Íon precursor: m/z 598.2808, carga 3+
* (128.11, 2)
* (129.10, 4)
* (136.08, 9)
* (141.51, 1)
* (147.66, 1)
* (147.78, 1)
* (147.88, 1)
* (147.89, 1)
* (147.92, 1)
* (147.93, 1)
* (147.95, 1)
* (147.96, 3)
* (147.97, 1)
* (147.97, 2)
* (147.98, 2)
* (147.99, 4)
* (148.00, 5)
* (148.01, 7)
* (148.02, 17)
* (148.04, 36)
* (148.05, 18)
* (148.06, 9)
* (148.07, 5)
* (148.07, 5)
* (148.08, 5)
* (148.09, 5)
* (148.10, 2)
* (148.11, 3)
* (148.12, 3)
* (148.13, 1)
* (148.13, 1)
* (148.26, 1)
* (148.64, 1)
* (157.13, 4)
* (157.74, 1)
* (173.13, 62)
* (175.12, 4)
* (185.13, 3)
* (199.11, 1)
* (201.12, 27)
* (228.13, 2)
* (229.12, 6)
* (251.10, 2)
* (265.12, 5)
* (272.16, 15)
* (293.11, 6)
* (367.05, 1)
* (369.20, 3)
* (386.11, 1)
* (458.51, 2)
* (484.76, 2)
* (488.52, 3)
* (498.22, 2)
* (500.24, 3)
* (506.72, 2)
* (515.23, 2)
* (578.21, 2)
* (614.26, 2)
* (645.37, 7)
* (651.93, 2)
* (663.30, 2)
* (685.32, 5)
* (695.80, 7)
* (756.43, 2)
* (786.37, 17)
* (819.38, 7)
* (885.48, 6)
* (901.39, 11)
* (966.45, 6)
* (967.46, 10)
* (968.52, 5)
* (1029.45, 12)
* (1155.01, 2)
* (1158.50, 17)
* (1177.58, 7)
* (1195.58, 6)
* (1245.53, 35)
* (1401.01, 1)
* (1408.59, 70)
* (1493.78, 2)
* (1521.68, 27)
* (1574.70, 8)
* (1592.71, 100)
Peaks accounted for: 136.08 immonium Y, 157.13 AI-CO internal, 173.13 a2, 175.12 y1, 185.13 AI internal, 201.12 b2, 251.10 YS internal, 272.16 b3, 369.20 y2, 500.24 y3, 506.72 y8-NH3 2+, 515.23 y8 2+, 614.26 y10-H2O 2+, 685.32 y5, 695.80 y11-H2O 2+, 786.37 y6, 901.39 y7, 1029.45 y8, 1158.50 y9, 1245.53 y10, 1408.59 y11, 1521.68 y12, 1574.70 y13-H2O, 1592.71 y13
Likeliest peptide: TVAIYSEQDTGQMH(cam)R (high, 85%)
PTMs: carbamidomethylation on H14; Theoretical neutral mass: 1791.8210 Da; Explained intensity: 64%; Protein: Pyruvate carboxylase, mitochondrial (PC, P11498); Position in protein: 63-77; Protein's organism: Homo sapiens; Neutral mass: 1791.821 Da; Residues the ladder does not order: T1-V2, G11-Q12

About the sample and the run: The sample was taken from Homo sapiens. Recorded for this sample: strain: Jurkat T cells with heavy-labelled Raji B cells; material: PD-1-OST affinity-purified complexes from cell lysate; extract: Strep-Tactin affinity purification. Cleavage enzyme: trypsin. These spectra were measured on Orbitrap Fusion Lumos. Fragment peaks have been charge-reduced to 1+ wherever their charge could be determined.